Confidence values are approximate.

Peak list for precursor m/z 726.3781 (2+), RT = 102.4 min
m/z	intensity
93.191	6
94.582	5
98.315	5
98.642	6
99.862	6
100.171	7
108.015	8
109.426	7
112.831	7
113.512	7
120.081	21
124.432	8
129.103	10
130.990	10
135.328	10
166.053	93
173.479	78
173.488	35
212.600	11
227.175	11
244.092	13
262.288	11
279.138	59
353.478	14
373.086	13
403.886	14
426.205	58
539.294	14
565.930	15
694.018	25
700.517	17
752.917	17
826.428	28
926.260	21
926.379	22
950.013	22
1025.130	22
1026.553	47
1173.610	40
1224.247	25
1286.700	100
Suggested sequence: LLLNENESLFLM(ox) - 99%
Modified residues: oxidation on M12; Error: +2.7 ppm; Matched intensity: 51%; Cleavages seen: 6 of 11; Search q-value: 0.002; Species: Homo sapiens; Precursor neutral mass: 1450.742 Da
Annotation:
imm(F)	120.081
y1	166.053
b2	227.175
internal-NE	244.092
y2	279.138
y3	426.205
y4	539.294
b7	826.428
b9	1026.553
b10	1173.610
b11	1286.700

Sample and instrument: The sample comes from Homo sapiens. The peptides were analyzed without enzymatic digestion. Note that the instrument was Orbitrap Fusion.